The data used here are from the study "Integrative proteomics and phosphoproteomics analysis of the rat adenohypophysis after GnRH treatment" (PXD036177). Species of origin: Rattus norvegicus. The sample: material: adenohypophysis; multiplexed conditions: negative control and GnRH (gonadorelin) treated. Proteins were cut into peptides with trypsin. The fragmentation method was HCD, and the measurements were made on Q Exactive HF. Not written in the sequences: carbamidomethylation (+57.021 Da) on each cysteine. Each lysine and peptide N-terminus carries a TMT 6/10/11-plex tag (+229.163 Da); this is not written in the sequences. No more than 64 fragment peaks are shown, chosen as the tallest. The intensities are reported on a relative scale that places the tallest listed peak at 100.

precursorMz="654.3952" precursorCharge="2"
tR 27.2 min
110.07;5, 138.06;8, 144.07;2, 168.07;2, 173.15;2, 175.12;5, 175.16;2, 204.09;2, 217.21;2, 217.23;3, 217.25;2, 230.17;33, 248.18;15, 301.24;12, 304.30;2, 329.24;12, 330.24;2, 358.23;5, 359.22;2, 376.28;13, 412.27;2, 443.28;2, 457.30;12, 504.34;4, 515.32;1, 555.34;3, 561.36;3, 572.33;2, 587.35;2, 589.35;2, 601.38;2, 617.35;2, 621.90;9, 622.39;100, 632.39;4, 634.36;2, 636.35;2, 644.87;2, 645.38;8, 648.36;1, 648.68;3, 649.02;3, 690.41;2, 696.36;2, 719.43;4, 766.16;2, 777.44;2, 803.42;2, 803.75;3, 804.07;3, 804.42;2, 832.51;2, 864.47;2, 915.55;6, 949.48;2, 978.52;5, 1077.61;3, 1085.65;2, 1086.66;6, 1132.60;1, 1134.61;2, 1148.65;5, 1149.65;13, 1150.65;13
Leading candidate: VM[Oxidation]LSAGQK
Estimated probability: 99%
Other possibilities: n/a
Modified residues: oxidation on M2
Formula: C51[13C]8H104N12[15N]2O16S
Calculated mass: 1306.7685 Da
Precursor mass error: +5.6 ppm
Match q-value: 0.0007
Identified fragments: 230.17 -> cleaved tag | 301.24 -> a1 | 329.24 -> b1 | 376.28 -> y1 | 412.27 -> b2-CH4SO | 504.34 -> y2 | 561.36 -> y3 | 589.35 -> b3 | 622.39 -> parent-CH4SO++ | 632.39 -> y4 | 719.43 -> y5 | 832.51 -> y6 | 915.55 -> y7-CH4SO
Probable co-eluting peptide: VNSSWQK/2 at m/z 653.88, with 443.28 -> b2 | 617.35 -> b4 | 803.42 -> b5 | 864.47 -> y5 | 978.52 -> y6